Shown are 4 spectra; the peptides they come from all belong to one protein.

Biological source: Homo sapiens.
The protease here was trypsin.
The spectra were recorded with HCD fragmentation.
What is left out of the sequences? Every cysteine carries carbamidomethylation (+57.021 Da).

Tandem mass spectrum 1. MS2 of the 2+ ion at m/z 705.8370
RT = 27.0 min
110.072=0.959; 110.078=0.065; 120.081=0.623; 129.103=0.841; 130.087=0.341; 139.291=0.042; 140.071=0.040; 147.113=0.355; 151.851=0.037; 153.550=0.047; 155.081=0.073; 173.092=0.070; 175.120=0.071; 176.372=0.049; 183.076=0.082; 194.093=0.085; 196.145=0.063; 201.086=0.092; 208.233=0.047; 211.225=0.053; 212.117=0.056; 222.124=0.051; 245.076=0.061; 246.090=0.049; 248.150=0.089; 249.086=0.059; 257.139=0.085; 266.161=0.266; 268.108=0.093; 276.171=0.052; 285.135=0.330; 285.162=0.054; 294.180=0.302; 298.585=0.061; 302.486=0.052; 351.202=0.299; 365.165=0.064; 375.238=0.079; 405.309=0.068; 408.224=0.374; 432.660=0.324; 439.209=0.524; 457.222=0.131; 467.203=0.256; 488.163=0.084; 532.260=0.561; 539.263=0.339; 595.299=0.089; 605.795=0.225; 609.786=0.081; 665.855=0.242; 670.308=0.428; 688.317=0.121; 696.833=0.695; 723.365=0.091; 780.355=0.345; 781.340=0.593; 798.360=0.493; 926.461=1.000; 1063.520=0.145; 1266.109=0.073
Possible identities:
1. EAFHKQMMGGFK, 99%
Assigned peaks: 110.072 is immonium H; 120.081 is immonium F; 129.103 is y1-H2O; 130.087 is y1-NH3; 147.113 is y1; 173.092 is a2; 183.076 is b2-H2O; 201.086 is b2; 246.090 is int. MGG; 257.139 is int. FH-CO; 266.161 is int. HK; 276.171 is y2-H2O; 285.135 is int. FH; 294.180 is y2; 351.202 is y3; 408.224 is y4; 467.203 is b4-H2O; 532.260 is y9++; 539.263 is y5; 595.299 is b5-H2O; 605.795 is y10++; 670.308 is y6; 696.833 is parent-H2O++; 723.365 is b6-H2O; 781.340 is y7-NH3; 798.360 is y7; 926.461 is y8; 1063.520 is y9

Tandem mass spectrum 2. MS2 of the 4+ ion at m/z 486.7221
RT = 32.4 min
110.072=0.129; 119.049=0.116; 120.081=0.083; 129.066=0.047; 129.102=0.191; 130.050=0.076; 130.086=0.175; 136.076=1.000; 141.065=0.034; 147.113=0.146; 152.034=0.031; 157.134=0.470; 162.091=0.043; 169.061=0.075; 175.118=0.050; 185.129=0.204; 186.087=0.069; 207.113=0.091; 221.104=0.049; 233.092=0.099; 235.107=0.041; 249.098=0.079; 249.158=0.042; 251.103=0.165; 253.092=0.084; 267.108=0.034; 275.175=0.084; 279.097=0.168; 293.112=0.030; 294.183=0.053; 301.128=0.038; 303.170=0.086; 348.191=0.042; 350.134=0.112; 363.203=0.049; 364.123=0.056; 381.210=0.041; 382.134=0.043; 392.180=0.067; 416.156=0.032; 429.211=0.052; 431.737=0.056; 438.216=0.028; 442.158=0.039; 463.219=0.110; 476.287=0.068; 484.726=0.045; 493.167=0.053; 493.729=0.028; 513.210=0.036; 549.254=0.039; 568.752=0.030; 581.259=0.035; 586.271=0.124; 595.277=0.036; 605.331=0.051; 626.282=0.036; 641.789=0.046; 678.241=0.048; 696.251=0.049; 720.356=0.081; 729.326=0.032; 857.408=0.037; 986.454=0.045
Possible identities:
1. ALYDYEGQEHDELSFK, 99%
Assigned peaks: 110.072 is immonium H; 120.081 is immonium F; 129.102 is y1-H2O; 130.086 is y1-NH3; 136.076 is immonium Y; 147.113 is y1; 157.134 is a2; 185.129 is b2; 186.087 is int. GQ; 207.113 is int. SF-CO; 235.107 is int. SF; 249.098 is int. EH-H2O; 251.103 is int. YD-CO; 253.092 is int. HD; 267.108 is int. EH; 279.097 is int. YD; 293.112 is int. YE; 294.183 is y2; 303.170 is y5-H2O++; 348.191 is b3; 350.134 is int. YEG; 363.203 is y3-H2O; 364.123 is int. EHD-H2O; 381.210 is y3; 382.134 is int. EHD; 392.180 is int. LYD; 429.211 is y7-H2O++; 438.216 is y7++; 442.158 is int. YDY; 463.219 is b4; 476.287 is y4-H2O; 493.729 is y8-H2O++; 586.271 is y10-H2O++; 595.277 is y10++; 605.331 is y5-H2O; 626.282 is b5; 720.356 is y6-H2O; 857.408 is y7-H2O; 986.454 is y8-H2O

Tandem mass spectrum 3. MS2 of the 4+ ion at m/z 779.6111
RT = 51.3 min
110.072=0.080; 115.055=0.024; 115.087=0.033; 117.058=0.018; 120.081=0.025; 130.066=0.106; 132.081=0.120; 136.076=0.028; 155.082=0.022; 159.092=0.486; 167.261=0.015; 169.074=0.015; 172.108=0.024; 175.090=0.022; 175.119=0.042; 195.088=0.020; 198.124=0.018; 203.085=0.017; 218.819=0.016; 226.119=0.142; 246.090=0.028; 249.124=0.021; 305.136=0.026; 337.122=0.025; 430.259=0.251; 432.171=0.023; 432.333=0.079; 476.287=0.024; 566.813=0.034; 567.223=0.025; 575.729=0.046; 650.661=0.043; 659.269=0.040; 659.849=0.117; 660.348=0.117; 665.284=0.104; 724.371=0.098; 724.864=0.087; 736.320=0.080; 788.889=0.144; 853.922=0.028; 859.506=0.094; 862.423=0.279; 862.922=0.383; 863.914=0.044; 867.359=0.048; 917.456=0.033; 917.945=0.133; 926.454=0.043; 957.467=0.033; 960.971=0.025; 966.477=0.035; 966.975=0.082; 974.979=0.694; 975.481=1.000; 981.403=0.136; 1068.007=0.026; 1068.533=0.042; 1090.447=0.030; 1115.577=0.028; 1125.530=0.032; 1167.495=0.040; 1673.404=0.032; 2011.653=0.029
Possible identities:
1. ANHGPGMAMNWPQFEEWSADLNRTLSR, 99%
Assigned peaks: 110.072 is immonium H; 120.081 is immonium F; 155.082 is int. GP; 159.092 is immonium W; 175.090 is int. MA-CO; 175.119 is y1; 195.088 is int. HG; 198.124 is int. PQ-CO; 203.085 is int. MA; 226.119 is int. PQ; 246.090 is int. MN; 305.136 is b3-H2O; 430.259 is y7++; 432.171 is int. MNW; 476.287 is y4; 566.813 is y10++; 575.729 is b11-NH3++; 659.849 is y11++; 660.348 is y11++ isotope; 665.284 is b7; 724.371 is y12++; 736.320 is b8; 788.889 is y13++; 859.506 is y7; 862.423 is y14++; 862.922 is y14++ isotope; 867.359 is b9; 917.456 is y15-H2O++; 917.945 is y15-NH3++; 926.454 is y15++; 966.477 is y16-NH3++; 974.979 is y16++; 975.481 is y16++ isotope; 981.403 is b10; 1115.577 is y10-NH3

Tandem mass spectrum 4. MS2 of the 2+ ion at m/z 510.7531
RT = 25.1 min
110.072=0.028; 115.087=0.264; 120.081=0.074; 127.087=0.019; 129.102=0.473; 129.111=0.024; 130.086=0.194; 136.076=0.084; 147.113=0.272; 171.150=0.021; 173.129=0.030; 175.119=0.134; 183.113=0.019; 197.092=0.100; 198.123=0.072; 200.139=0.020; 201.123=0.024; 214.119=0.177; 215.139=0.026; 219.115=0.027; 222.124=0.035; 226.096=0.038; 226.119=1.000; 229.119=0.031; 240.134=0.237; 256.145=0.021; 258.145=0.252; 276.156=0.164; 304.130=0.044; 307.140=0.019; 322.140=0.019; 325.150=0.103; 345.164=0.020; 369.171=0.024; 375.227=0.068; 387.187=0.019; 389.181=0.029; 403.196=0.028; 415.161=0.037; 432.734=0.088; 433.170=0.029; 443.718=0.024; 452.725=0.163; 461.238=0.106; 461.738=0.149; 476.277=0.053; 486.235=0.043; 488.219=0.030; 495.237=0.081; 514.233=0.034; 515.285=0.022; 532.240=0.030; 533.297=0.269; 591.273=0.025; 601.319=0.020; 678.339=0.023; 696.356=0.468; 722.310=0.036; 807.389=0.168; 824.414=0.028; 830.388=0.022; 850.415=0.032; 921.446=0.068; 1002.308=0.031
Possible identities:
1. [Acetyl]-GPQYGTVEK, 99%
Assigned peaks: 129.102 is y1-H2O; 130.086 is y1-NH3; 136.076 is immonium Y; 147.113 is y1; 173.129 is int. TV-CO; 183.113 is int. TV-H2O; 197.092 is b2; 198.123 is int. PQ-CO; 201.123 is int. TV; 226.119 is int. PQ; 229.119 is int. VE; 258.145 is y2-H2O; 276.156 is y2; 304.130 is int. YGT-H2O; 307.140 is b3-H2O; 322.140 is int. YGT; 325.150 is b3; 375.227 is y3; 387.187 is int. GTVE; 389.181 is int. PQY; 452.725 is y8-NH3++; 461.238 is y8++; 476.277 is y4; 488.219 is b4; 515.285 is y5-H2O; 533.297 is y5; 678.339 is y6-H2O; 696.356 is y6; 807.389 is y7-NH3; 824.414 is y7

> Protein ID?
Protein kinase C and casein kinase substrate in neurons protein 2 (PACSIN2, Q9UNF0).

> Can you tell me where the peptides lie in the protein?
GPQYGTVEK (73-81), EAFHKQMMGGFK (118-129), ANHGPGMAMNWPQFEEWSADLNRTLSR (288-314), ALYDYEGQEHDELSFK (433-448).

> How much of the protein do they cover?
13% of the protein: 64 of 486 residues.